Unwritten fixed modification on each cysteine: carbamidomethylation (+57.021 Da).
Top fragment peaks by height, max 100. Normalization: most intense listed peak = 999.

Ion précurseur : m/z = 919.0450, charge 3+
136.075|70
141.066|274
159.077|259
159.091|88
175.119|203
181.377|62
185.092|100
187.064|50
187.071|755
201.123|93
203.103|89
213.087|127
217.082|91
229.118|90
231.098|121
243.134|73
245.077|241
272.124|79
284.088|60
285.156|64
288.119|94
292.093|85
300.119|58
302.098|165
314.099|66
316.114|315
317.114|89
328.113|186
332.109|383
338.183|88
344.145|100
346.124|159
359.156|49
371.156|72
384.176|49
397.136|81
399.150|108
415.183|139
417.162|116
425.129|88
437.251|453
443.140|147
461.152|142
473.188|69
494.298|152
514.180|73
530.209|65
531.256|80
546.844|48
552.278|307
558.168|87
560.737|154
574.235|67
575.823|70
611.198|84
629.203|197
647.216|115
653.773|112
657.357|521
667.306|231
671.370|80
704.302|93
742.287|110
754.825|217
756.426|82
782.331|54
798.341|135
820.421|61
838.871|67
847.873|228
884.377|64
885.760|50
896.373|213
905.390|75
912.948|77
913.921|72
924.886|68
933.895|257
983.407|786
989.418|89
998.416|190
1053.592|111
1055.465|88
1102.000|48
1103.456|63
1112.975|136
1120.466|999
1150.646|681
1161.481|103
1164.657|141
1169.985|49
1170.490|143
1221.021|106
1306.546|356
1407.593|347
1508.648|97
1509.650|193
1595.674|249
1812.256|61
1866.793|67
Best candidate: ADETDDLEGDVSTTWHSNDDDVYR [99%]
Chemical formula: C113H163N31O50
Share of listed intensity explained: 71%
Taxon: Homo sapiens
Measured neutral mass: 2754.113 Da
Order not fixed by the main ion series: A1-D2
Ion assignments:
- y1, 175.119
- y2, 338.183
- y3, 437.251
- y4, 552.278
- y5, 667.306
- y6, 782.331
- y7, 896.373
- y8, 983.407
- y9, 1120.466
- y9(2+), 560.737
- y10, 1306.546
- y10(2+), 653.773
- y11, 1407.593
- y11(2+), 704.302
- y12, 1508.648
- y12(2+), 754.825
- y13, 1595.674
- y13(2+), 798.341
- y14(2+), 847.873
- y15(2+), 905.390
- y16, 1866.793
- y16(2+), 933.895
- y17(2+), 998.416
- y20(2+), 1169.985
- b2, 187.071
- b3, 316.114
- b4, 417.162
- b6, 647.216
- y14-H2O(2+), 838.871
- y16-H2O(2+), 924.886
- y17-H2O(2+), 989.418
- y20-NH3(2+), 1161.481
- b4-H2O, 399.150
- b5-H2O, 514.180
- b6-H2O, 629.203
- b7-H2O, 742.287
- a2, 159.077
- a3, 288.119
- internal TT-H2O, 185.092
- internal DL-CO, 201.123
- internal TT, 203.103
- internal ET-H2O, 213.087
- internal TD, 217.082
- internal DL, 229.118
- internal ET, 231.098
- internal LE, 243.134
- internal DE, 245.077
- internal GDV, 272.124
- internal EGD-H2O, 284.088
- internal EGD, 302.098
- internal TDD-H2O, 314.099
- internal DET-H2O, 328.113
- internal TDD, 332.109
- internal DDL, 344.145
- internal DET, 346.124
- internal GDVS, 359.156
- internal DLEG, 415.183
- internal DETD, 461.152
- internal DDLE, 473.188
- Imm-Y, 136.075
- Imm-W, 159.091

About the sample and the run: The material is from Homo sapiens. Sample details: clinical group: histologically normal; time: adult; material: pancreas; extract: basic reversed-phase peptide fractionation; method: basic reversed-phase fractionation, LTQ Orbitrap Elite; fraction: 15. How were the ions fragmented? By HCD.